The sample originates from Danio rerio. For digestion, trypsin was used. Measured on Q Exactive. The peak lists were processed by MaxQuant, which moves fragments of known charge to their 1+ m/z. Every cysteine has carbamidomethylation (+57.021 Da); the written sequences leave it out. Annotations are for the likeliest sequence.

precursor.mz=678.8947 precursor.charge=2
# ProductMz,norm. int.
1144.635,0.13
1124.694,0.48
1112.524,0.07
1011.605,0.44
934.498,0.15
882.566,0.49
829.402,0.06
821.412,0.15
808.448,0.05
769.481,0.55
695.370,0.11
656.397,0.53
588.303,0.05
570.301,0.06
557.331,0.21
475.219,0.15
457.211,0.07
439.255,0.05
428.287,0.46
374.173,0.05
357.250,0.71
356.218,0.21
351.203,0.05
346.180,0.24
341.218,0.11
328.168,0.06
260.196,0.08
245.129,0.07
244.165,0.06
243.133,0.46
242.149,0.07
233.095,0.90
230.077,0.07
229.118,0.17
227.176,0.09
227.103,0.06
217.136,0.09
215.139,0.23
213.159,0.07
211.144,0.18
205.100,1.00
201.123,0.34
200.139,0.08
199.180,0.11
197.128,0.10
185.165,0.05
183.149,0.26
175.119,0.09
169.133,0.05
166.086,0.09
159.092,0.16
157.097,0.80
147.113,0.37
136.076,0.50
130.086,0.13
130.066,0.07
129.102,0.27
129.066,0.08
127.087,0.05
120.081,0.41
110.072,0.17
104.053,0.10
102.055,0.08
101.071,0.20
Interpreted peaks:
y1: 147.113
y2: 260.196
y3: 357.250
y4: 428.287
y5: 557.331
y6: 656.397
y7: 769.481
y8: 882.566
y9: 1011.605
y10: 1124.694
b2: 233.095
b3: 346.180
b4: 475.219
b5: 588.303
y1-H2O: 129.102
y1-NH3: 130.086
b3-H2O: 328.168
b4-H2O: 457.211
a2: 205.100
int PI-CO: 183.149
int IV-CO: 185.165
int LI-CO: 199.180
int VE-CO: 201.123
int PI: 211.144
int IV: 213.159
int LE-CO: 215.139
int ML-CO: 217.136
int LI: 227.176
int VE: 229.118
int LE: 243.133
int ML: 245.129
int LEL: 356.218
int MLE: 374.173
imm E: 102.055
imm M: 104.053
Putative peptide: TMLELIVEAPIK (99%)
Mods: none; Elemental formula: C62H109N13O18S; Monoisotopic mass: 1355.7734 Da; Mass error: +1.0 ppm; Share of listed intensity explained: 70%; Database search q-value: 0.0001; Measured neutral mass: 1355.775 Da; Residues the ladder does not order: T1-M2